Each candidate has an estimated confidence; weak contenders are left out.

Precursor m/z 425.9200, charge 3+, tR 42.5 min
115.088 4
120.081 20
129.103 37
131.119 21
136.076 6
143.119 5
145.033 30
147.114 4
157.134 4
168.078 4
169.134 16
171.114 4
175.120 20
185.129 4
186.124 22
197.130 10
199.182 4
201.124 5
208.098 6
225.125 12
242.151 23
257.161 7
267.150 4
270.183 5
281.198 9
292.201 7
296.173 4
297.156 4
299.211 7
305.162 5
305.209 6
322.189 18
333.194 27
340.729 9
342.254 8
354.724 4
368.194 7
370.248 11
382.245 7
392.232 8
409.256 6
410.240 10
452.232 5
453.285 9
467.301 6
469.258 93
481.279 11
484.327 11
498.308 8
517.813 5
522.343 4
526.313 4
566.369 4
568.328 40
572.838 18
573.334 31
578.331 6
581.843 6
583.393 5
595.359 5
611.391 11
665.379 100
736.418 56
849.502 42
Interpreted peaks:
| m/z | ion |
|---|---|
| 120.081 | imm(F) |
| 143.119 | a1 |
| 157.134 | internal IA-CO |
| 169.134 | internal PV-CO |
| 171.114 | b1 |
| 175.120 | y1 |
| 185.129 | internal IA |
| 197.130 | internal PV |
| 257.161 | internal QK |
| 305.162 | y2-NH3 |
| 322.189 | y2 |
| 333.194 | y5++ |
| 354.724 | b6++ |
| 370.248 | internal QKI |
| 409.256 | b3-H2O |
| 410.240 | b3-NH3 |
| 452.232 | y3-NH3 |
| 469.258 | y3 |
| 522.343 | b4-H2O |
| 568.328 | y4 |
| 583.393 | a5 |
| 611.391 | b5 |
| 665.379 | y5 |
| 736.418 | y6 |
| 849.502 | y7 |
Proposed peptide: [Acetyl]-KQKIAPVFFR (good)
Chemical formula: C62H98N16O13
Precursor error: -9.2 ppm
Share of listed intensity explained: 57%
Protein's organism: Homo sapiens

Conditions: This sample is of Homo sapiens origin. The fragments were produced by HCD.